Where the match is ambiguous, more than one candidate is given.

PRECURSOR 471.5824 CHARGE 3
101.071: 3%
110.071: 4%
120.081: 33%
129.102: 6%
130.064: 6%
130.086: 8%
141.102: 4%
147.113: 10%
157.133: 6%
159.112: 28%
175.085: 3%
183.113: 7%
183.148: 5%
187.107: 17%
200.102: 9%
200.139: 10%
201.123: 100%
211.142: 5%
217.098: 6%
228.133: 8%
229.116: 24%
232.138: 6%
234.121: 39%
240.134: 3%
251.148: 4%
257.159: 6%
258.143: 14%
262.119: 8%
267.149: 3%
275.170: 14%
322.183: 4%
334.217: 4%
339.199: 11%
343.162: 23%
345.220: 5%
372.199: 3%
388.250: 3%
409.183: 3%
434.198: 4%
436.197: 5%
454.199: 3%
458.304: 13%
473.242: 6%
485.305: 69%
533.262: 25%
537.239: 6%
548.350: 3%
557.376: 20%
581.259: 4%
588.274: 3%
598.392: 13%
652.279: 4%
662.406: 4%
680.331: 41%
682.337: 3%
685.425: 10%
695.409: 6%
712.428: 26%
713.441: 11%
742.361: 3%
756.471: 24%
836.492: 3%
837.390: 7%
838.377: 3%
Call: LAIHINVDTGM[+15.9949]GR - 0.90
Mods: oxidation on M11
Calculated mass: 1411.7242 Da
Error: +0.8 ppm
Explained intensity: 7%
Bond coverage: 6 of 12
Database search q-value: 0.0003
Protein: Alanine racemase 2 (alr2, P94494)
Taxon: Bacillus subtilis
Residues whose order the peaks leave open: L1-I5, G10-M11, G12-R13
Peaks accounted for: 110.071 immonium H; 157.133 a2; 232.138 y2; 372.199 y4-CH4SO; 436.197 y4; 473.242 y5-CH4SO; 537.239 y5; 548.350 b5; 588.274 y6-CH4SO; 652.279 y6; 662.406 b6

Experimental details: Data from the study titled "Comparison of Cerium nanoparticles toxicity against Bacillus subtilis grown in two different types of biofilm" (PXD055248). Species sampled: Bacillus subtilis. The study compares the proteome of Bacillus subtilis grown in two biofilm modes, pellicle biofilm and swarming, and the bacterial response to cerium oxide and SiO2 nanoparticles at high and low concentrations in each mode. Shotgun proteomics was used to find differences linked to growth mode, such as sporulation, and to nanoparticle exposure, such as iron homeostasis. Recorded for this sample: strain: NCIB3610. Cleaved with trypsin. The experiment used Q Exactive as its mass spectrometer.